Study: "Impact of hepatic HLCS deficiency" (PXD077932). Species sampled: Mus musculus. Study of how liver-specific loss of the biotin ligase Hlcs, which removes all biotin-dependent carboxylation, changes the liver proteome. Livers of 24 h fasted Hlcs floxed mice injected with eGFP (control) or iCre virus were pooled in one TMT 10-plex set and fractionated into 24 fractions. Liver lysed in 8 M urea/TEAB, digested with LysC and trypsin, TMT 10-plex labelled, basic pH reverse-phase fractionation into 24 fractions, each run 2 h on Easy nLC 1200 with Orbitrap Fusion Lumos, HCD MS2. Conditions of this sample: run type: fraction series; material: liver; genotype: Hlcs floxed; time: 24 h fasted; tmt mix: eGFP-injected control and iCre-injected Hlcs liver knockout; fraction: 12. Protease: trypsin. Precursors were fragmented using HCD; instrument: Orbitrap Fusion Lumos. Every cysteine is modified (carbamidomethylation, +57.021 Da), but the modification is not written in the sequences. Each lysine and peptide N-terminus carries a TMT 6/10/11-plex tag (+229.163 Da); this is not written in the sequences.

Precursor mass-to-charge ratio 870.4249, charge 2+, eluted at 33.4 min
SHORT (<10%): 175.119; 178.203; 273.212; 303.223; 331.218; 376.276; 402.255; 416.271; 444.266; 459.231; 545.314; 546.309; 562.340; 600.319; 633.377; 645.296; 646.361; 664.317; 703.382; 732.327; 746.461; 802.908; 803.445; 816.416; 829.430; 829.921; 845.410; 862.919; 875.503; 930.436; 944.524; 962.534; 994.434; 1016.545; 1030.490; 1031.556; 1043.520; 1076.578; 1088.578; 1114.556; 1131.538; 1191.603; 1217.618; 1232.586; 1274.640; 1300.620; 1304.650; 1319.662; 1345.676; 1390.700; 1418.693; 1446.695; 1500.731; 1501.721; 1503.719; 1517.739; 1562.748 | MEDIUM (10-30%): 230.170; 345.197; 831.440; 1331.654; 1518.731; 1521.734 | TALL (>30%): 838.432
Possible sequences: {"DVTTGQLSGESNM[Oxidation]R": "99%"}
Chemical formula: C66[13C]4H119N20[15N]O28S
Calculated monoisotopic mass: 1738.8359 Da
Error: -0.4 ppm
Intensity explained: 34%
Cleavages seen: 13 of 13
Protein's organism: Mus musculus
Measured neutral mass: 1738.835 Da
Identified fragments: {"y1": 175.12, "intact tag": 230.17, "b1": 345.20, "a2": 416.27, "b2": 444.27, "y4-CH4SO": 459.23, "b3": 545.31, "y6-CH4SO": 645.30, "b4": 646.36, "b5": 703.38, "y7-CH4SO": 732.33, "a6": 803.45, "b6": 831.44, "y8-CH4SO": 845.41, "b7": 944.52, "y10-CH4SO": 1030.49, "b8": 1031.56, "b9": 1088.58, "y11-CH4SO": 1131.54, "b10": 1217.62, "y12-CH4SO": 1232.59, "b11": 1304.65, "y13-CH4SO": 1331.65, "a12": 1390.70, "b12": 1418.69}
Another precursor seems to contribute: TAM[Oxidation]DNSEIAGEK (2+), giving y1 376.28, b2 402.26, y3 562.34, y4 633.38, b4 664.32, y5 746.46, y6 875.50, y7 962.53, b7 994.43, y8 1076.58, y9 1191.60